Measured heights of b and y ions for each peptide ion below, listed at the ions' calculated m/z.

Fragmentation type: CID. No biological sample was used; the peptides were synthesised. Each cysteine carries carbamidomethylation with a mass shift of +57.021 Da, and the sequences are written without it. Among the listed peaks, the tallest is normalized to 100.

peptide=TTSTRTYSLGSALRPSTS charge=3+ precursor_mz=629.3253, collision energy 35
203.103   1 b2
207.098   1 y2
274.145   1 y5^2+
290.135   1 b3
294.130   1 y3
366.206   1 y7^2+
391.182   22 y4
406.201   1 b7^2+
409.722   3 y8^2+
438.233   2 y9^2+
449.717   1 b8^2+
494.775   2 y10^2+
506.259   4 b9^2+
534.770   2 b10^2+
538.291   1 y11^2+
547.283   10 y5
578.286   5 b11^2+
613.804   17 b12^2+
619.822   12 y12^2+
648.331   1 b6
660.367   19 y6
670.346   9 y13^2+
731.405   4 y7
748.397   100 y14^2+
798.921   1 y15^2+
811.394   2 b7
818.437   4 y8
840.439   3 b16^2+
842.437   7 y16^2+
875.458   6 y9
890.963   9 b17^2+
892.961   1 y17^2+
898.427   7 b8
988.542   1 y10
1011.511   2 b9
1068.532   1 b10
1075.574   1 y11
1155.564   1 b11
1226.601   1 b12
1238.638   1 y12

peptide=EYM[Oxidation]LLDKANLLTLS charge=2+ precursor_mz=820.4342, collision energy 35
293.113   1 b2
320.182   11 y3
430.266   1 y8^2+
433.266   17 y4
440.149   3 b3
455.223   1 b7^2+
544.322   1 y10^2+
546.350   5 y5
547.763   2 b9^2+
553.233   7 b4
660.393   18 y6
660.847   18 b11^2+
666.317   16 b5
674.381   2 y12^2+
711.371   100 b12^2+
731.430   3 y7
755.913   2 y13^2+
767.913   68 b13^2+
781.344   13 b6
859.525   5 y8
909.439   8 b7
974.552   14 y9
980.476   7 b8
1087.636   3 y10
1094.519   10 b9
1200.720   2 y11
1207.603   36 b10
1320.687   48 b11
1347.755   1 y12
1421.734   9 b12
1510.819   1 y13

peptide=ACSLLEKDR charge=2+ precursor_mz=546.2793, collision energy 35
175.119   20 y1
232.075   15 b2
274.145   1 y4^2+
290.146   12 y2
319.107   12 b3
330.687   3 y5^2+
387.229   7 y6^2+
418.241   42 y3
430.745   37 y7^2+
432.191   7 b4
459.223   1 b8^2+
510.761   45 y8^2+
660.367   69 y5
674.318   7 b6
773.452   33 y6
802.413   1 b7
860.484   100 y7
917.440   34 b8
1020.514   1 y8

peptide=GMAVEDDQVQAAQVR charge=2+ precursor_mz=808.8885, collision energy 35
260.106   5 b3
274.187   14 y2
359.175   7 b4
386.227   1 y7^2+
402.246   55 y3
450.257   1 y8^2+
473.283   57 y4
488.217   8 b5
507.770   1 y9^2+
544.320   71 y5
565.283   1 y10^2+
603.244   9 b6
629.805   4 y11^2+
672.379   100 y6
679.339   19 y12^2+
714.857   18 y13^2+
718.271   12 b7
771.447   40 y7
780.378   2 y14^2+
846.330   16 b8
899.506   16 y8
945.398   52 b9
1014.533   21 y9
1073.457   42 b10
1129.560   47 y10
1144.494   37 b11
1215.531   49 b12
1258.602   52 y11
1343.590   22 b13
1357.671   3 y12
1428.708   1 y13
1442.658   21 b14

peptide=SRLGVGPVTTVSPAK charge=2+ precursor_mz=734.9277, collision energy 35
218.150   4 y2
244.140   4 b2
315.203   45 y3
334.198   2 b7^2+
352.203   1 y7^2+
357.224   3 b3
402.235   33 y4
414.246   11 b4
434.256   1 b9^2+
450.263   1 y9^2+
484.780   2 b10^2+
501.303   7 y5
513.314   12 b5
528.308   2 y11^2+
534.314   3 b11^2+
556.819   3 y12^2+
570.336   17 b6
577.830   5 b12^2+
602.351   10 y6
613.361   4 y13^2+
626.356   6 b13^2+
661.875   5 b14^2+
667.389   4 b7
691.412   5 y14^2+
703.398   30 y7
766.457   21 b8
802.467   2 y8
867.505   13 b9
899.520   9 y9
956.541   23 y10
968.552   13 b10
1055.609   3 y11
1067.621   56 b11
1112.631   7 y12
1154.653   100 b12
1225.715   10 y13
1251.706   1 b13
1322.743   24 b14

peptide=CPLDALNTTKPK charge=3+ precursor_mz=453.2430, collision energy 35
147.113   4 y1
237.158   5 y4^2+
244.166   22 y2
258.091   6 b2
287.682   17 y5^2+
344.703   41 y6^2+
372.261   53 y3
401.245   15 y7^2+
436.764   33 y8^2+
473.308   51 y4
486.202   18 b4
494.277   43 y9^2+
550.819   35 y10^2+
557.239   100 b5
574.356   48 y5
599.346   29 y11^2+
606.308   19 b11^2+
670.323   73 b6
688.399   37 y6
784.366   16 b7
872.520   1 y8
885.413   1 b8
986.461   2 b9
987.547   1 y9
1114.556   1 b10

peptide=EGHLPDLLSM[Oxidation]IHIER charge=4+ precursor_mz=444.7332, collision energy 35
175.119   2 y1
185.440   1 y4^3+
187.071   1 b2
209.126   1 y3^2+
219.111   1 b4^2+
223.134   1 y5^3+
267.637   1 b5^2+
272.146   1 y6^3+
277.656   3 y4^2+
301.157   4 y7^3+
304.162   2 y2
324.130   1 b3
325.151   2 b6^2+
334.198   4 y5^2+
338.852   17 y8^3+
376.546   8 y9^3+
381.693   8 b7^2+
407.716   5 y6^2+
414.889   1 y10^3+
417.246   6 y3
437.214   1 b4
438.235   3 b8^2+
451.232   80 y7^2+
481.751   1 b9^2+
507.774   100 y8^2+
530.620   1 y13^3+
534.267   1 b5
534.605   1 b14^3+
554.305   8 y4
555.268   3 b10^2+
564.316   14 y9^2+
611.810   1 b11^2+
621.829   1 y10^2+
649.294   3 b6
667.389   5 y5
670.356   1 y11^2+
762.378   5 b7
801.403   1 b14^2+
814.424   1 y6
875.462   1 b8
901.456   1 y7

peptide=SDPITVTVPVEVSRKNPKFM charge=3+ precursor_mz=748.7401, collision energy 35
213.114   1 y3^2+
297.127   1 y2
300.119   3 b3
413.203   6 b4
425.222   2 y3
504.276   1 y8^2+
514.251   6 b5
522.274   1 y4
613.319   9 b6
636.317   1 y5
667.866   1 y11^2+
714.367   5 b7
716.392   11 y12^2+
740.904   1 b14^2+
764.412   1 y6
765.927   19 y13^2+
813.435   2 b8
816.451   46 y14^2+
865.985   42 y15^2+
910.488   1 b9
910.499   1 b17^2+
916.509   100 y16^2+
920.513   1 y7
973.051   14 y17^2+
974.547   3 b18^2+
1007.545   1 y8
1009.556   1 b10
1021.577   30 y18^2+
1106.614   1 y9
1138.599   1 b11
1235.656   2 y10
1237.667   1 b12
1324.699   1 b13
1431.778   1 y12
1730.962   1 y15

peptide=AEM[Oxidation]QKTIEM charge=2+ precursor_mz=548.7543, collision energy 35
150.058   1 y1
201.087   7 b2
279.101   25 y2
311.167   1 y5^2+
348.122   6 b3
353.165   1 b6^2+
375.197   1 y6^2+
392.185   7 y3
409.707   8 b7^2+
448.714   67 y7^2+
474.229   95 b8^2+
476.181   13 b4
493.233   13 y4
513.236   9 y8^2+
604.276   15 b5
621.328   11 y5
705.324   12 b6
749.386   15 y6
818.408   100 b7
896.422   17 y7
947.450   72 b8
1025.464   1 y8

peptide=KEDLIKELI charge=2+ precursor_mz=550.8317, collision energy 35
245.186   17 y2
258.145   17 b2
300.174   1 b5^2+
308.207   1 y5^2+
364.221   2 b6^2+
364.749   2 y6^2+
373.172   22 b3
374.229   7 y3
422.263   1 y7^2+
428.742   18 b7^2+
485.284   83 b8^2+
486.256   50 b4
502.324   49 y4
599.340   100 b5
615.408   20 y5
727.435   38 b6
728.492   41 y6
843.519   33 y7
856.477   32 b7
969.562   16 b8
972.561   42 y8

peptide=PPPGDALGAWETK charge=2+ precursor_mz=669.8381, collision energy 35
195.113   1 b2
248.160   5 y2
292.166   1 b3
346.174   1 y6^2+
349.187   1 b4
377.203   1 y3
438.235   1 y8^2+
464.214   8 b5
524.259   1 y10^2+
535.251   1 b6
563.282   4 y4
572.785   35 y11^2+
621.312   100 y12^2+
634.320   3 y5
648.335   5 b7
691.341   6 y6
705.357   1 b8
776.394   3 b9
804.425   3 y7
875.462   11 y8
962.473   2 b10
990.489   2 y9
1047.510   2 y10
1091.516   9 b11
1144.563   23 y11
1192.563   2 b12
1241.616   2 y12